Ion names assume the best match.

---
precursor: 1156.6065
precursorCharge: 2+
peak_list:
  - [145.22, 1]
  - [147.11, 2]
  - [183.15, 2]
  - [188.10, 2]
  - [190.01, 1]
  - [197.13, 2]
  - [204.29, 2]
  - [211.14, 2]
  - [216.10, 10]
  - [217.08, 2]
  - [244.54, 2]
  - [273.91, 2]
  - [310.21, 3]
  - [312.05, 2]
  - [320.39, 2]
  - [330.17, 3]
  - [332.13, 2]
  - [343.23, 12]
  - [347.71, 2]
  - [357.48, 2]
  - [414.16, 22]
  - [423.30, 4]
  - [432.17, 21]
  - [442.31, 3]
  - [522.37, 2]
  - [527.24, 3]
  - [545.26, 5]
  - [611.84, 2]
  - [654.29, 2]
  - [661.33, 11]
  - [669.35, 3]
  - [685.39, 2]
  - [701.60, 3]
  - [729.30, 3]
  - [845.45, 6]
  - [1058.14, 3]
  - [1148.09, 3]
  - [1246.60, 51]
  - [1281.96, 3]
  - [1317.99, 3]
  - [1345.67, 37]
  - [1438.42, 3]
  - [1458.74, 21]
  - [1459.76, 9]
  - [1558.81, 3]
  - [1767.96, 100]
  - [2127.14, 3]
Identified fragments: 183.15 [internal IP-CO], 188.10 [a2], 211.14 [internal IP], 216.10 [b2], 217.08 [internal SE], 310.21 [internal PLV], 330.17 [internal SEI], 414.16 [b4-H2O], 423.30 [internal IPLV], 432.17 [b4], 522.37 [internal PLVLV], 527.24 [b5-H2O], 545.26 [b5], 661.33 [y6], 845.45 [y8], 1148.09 [precursor-NH3++], 1246.60 [y12], 1345.67 [y13], 1458.74 [y14], 1767.96 [y17]
Top candidate: NTSEIPLVLVGTQDAISSTNPR [90%]
Modified residues: none; Elemental formula: C98H166N28O36; Calculated mass: 2311.2020 Da; Error: -1.5 ppm; Intensity explained: 79%; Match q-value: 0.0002; From protein: Arf-GAP with GTPase, ANK repeat and PH domain-containing protein 1 (Agap1, Q8BXK8); Organism: Mus musculus

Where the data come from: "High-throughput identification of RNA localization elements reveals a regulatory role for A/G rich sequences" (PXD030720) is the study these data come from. The material is from Mus musculus. Sample conditions: material: RNA pull-down eluate from differentiated neuronal cell lysate; extract: desthiobiotinylated RNA affinity purification. Proteins were cut into peptides with trypsin. Measured on Q Exactive HF. Processing: isotope clusters collapsed and converted to charge 1; other peaks left as measured.